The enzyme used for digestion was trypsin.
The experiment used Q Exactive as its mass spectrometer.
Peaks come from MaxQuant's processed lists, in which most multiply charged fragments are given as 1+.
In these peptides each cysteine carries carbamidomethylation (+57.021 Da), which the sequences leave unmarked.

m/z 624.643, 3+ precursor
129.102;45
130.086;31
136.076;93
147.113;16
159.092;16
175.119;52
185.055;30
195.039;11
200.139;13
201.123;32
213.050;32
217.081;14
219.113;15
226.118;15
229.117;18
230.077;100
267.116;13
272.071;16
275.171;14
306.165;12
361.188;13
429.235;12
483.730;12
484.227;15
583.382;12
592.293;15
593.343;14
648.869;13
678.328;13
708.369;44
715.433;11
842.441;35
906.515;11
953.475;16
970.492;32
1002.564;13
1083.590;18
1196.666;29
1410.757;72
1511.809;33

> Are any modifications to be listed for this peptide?
No, none.

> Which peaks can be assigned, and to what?
y(1) +K 147.113, y(2) +Q 275.171, y(5) +STE 592.293, y(7) +HL 842.441, y(8) +Q 970.492, y(9) +I 1083.590, y(10) +I 1196.666, y(12) +DV 1410.757, y(13) +T 1511.809, b(2) +DN 230.077, y(1)-H2O 129.102, y(1)-NH3 130.086, y(8)-NH3 953.475, b(2)-NH3 213.050, int LS 201.123, int TD 217.081, int TDVI 429.235

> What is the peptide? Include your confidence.
DNMTDVIIQHLSTEQK
Estimated confidence: 99%